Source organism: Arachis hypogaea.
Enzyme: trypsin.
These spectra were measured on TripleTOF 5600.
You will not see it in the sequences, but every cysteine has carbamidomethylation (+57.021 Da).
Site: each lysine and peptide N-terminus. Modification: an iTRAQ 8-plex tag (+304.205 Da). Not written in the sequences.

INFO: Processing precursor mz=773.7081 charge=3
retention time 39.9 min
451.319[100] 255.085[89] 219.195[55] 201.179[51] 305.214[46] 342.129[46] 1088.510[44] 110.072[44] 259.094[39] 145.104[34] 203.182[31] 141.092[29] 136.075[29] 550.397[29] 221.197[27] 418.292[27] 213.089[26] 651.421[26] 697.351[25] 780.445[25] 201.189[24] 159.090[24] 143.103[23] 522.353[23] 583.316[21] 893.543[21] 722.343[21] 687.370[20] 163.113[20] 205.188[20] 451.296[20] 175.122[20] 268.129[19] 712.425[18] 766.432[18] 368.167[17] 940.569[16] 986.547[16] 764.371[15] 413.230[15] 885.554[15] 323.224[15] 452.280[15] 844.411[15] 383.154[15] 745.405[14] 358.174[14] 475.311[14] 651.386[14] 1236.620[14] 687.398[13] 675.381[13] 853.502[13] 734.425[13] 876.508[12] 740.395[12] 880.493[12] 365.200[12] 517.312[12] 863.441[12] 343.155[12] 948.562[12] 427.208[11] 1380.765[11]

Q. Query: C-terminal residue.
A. Lysine [K].

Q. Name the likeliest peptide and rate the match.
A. FMNFEDFHAYYVK
Match confidence: 0.99

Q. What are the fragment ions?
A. 110.072 H immonium | 136.075 Y immonium | 305.214 intact tag | 451.319 y_1 | 452.280 b_1 | 550.397 y_2 | 583.316 b_2 | 697.351 b_3 | 722.343 b_9^2+ | 844.411 b_4 | 876.508 y_4 | 1088.510 b_6

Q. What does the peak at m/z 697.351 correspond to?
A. Ion b_3 is the peak at m/z 697.351: the first 3 residues (FMN), charge 1+.